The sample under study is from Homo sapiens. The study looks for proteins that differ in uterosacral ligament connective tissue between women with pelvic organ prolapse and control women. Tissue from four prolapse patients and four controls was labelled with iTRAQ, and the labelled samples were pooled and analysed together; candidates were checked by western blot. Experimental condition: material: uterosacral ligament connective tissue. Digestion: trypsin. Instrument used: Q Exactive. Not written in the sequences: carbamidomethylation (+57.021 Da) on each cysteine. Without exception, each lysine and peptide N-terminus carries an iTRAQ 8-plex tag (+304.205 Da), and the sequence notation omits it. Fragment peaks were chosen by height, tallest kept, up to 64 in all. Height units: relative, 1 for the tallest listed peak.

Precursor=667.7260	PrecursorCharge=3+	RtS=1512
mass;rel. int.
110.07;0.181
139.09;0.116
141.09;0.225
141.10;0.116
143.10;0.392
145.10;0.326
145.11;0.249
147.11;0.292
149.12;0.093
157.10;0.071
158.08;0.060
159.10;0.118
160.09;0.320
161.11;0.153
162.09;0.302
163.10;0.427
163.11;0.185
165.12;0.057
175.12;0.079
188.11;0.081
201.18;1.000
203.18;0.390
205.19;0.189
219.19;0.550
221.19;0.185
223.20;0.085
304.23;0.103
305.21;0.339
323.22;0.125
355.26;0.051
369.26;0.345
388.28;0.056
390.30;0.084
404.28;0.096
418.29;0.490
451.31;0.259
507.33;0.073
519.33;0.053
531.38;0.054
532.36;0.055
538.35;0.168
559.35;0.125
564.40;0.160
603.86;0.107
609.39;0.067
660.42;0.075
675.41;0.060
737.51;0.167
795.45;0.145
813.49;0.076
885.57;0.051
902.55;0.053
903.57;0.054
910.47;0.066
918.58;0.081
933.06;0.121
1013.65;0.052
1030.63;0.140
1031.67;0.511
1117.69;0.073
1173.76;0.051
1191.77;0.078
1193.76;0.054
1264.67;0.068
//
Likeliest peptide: KPSGLN(+0.98)GEASK (confidence 0.75); alternatively anything else (confidence 0.25)
Measured neutral mass: 2000.156 Da
Ions assigned:
* 369.26 = b1²⁺
* 305.21 = whole tag
* 451.31 = y1
* 538.35 = y2
* 737.51 = b1
* 795.45 = y5
* 603.86 = b6²⁺
* 1264.67 = y10
* 609.39 = y3
* 910.47 = y6